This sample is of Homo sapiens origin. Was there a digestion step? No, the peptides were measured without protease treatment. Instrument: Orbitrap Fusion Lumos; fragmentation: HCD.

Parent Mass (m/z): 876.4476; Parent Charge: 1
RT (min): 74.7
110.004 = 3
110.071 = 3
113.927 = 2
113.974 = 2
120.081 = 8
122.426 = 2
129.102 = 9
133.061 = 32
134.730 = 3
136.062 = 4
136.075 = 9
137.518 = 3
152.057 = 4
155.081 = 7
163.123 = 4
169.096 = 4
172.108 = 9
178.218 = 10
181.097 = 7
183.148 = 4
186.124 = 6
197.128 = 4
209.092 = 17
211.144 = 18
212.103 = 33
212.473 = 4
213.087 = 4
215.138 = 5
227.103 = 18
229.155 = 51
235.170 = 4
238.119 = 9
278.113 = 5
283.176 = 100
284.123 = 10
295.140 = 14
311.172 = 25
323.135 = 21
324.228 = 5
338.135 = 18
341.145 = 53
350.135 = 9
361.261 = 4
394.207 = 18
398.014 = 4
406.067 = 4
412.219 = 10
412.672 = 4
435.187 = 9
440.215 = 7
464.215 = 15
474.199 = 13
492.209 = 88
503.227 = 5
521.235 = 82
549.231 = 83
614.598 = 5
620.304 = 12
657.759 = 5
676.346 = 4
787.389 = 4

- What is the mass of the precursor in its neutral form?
  875.440 Da, where the mass equals 1 times (m/z − 1.00728).

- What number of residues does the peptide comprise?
  Peptide length = 9 residues.

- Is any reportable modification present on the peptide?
  Yes, report cyclisation to pyroglutamate on the N-terminus.

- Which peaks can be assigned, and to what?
  y2 229.16
b2 209.09
b3 338.14
b4 435.19
b5 492.21
b6 549.23
y2-18 211.14
b5-18 474.20
a2 181.10
a5 464.22
a6 521.24
internal PGG 212.10
internal EPG 284.12
internal PGGV 311.17
internal EPGG 341.15

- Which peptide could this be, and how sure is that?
  [-17.0265]-QPEPGGVPL
Confidence: confident, 99%
Other contenders: none

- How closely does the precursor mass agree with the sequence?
  The computed m/z is 876.4462; the error is therefore +1.6 ppm.